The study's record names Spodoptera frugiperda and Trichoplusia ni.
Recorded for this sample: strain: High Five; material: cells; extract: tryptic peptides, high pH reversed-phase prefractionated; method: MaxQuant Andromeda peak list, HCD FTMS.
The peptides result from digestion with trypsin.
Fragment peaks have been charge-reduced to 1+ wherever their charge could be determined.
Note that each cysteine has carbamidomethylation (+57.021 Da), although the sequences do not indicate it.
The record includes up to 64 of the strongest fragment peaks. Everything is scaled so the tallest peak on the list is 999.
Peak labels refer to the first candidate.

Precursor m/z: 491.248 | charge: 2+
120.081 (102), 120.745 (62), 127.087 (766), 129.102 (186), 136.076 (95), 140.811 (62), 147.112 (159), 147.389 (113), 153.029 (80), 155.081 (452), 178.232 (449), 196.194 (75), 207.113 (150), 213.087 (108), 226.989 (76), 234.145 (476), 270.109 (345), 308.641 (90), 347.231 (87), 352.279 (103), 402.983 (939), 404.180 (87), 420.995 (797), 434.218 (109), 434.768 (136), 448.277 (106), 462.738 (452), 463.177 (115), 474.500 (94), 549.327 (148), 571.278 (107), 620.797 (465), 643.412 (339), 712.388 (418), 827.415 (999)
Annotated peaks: 147.11 y1 +K; 234.15 y2 +S; 347.23 y3 +I; 448.28 y4 +T; 549.33 y5 +T; 712.39 y6 +Y; 827.42 y7 +D; 462.74 y8²⁺ +P; 155.08 b2 +GP; 270.11 b3 +D; 129.10 y1-H2O; 127.09 a2; 213.09 internal PD; 136.08 Y immonium
Proposed peptide: GPDYTTISK 0.99
Mods: none
Elemental formula: C43H68N10O16
Calculated mass: 980.4815 Da
Intensity explained: 51%
Backbone bonds with an ion: 8 of 8
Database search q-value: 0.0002
Source protein: YLP motif-containing protein 1 (LOC113495584, A0A7E5VPE4)
Location: 395-403
Taxon: Trichoplusia ni
Neutral mass: 980.481 Da